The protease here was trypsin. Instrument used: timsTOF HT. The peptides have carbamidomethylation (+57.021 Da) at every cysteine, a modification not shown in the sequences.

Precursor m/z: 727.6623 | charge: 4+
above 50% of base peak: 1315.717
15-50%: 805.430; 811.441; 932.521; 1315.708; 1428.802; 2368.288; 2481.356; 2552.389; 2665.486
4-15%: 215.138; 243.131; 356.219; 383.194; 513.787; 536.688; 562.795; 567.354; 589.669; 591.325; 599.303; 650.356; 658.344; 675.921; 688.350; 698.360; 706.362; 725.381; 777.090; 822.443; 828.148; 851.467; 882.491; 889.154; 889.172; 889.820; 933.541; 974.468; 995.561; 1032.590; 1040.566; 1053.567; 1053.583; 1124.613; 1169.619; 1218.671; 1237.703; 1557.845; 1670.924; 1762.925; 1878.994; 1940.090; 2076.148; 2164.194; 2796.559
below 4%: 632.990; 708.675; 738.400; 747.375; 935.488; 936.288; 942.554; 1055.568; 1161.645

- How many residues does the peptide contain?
  27 residues in total.

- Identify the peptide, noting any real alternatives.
  LELALGFSHGIVLELPGEVKVDTLTEK
Confidence: 0.98
Other contenders: n/a

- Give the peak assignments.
  215.138	a2
243.131	b2
356.219	b3
383.194	internal-PGEV
591.325	y5
688.350	y6-H2O
706.362	y6
805.430	y7
851.467	y24^3
889.172	y25^3
933.541	y8
1032.590	y9
1161.645	y10
1218.671	y11
1237.703	b12
1315.708	y12
1428.802	y13
1557.845	y14
1670.924	y15
1940.090	y18
2164.194	y20
2368.288	y22
2481.356	y23
2552.389	y24
2665.486	y25

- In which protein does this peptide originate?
  Large ribosomal subunit protein uL6 (rplF, A0A3M7TEP5), residues 103 to 129.

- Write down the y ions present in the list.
  y5, y6, y7, y8, y9, y10, y11, y12, y13, y14, y15, y18, y20, y22, y23, y24 and y25.

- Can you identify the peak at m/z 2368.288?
  The signal at m/z 2368.288 corresponds to y22, namely the last 22 residues (GFSHGIVLELPGEVKVDTLTEK), charge 1+.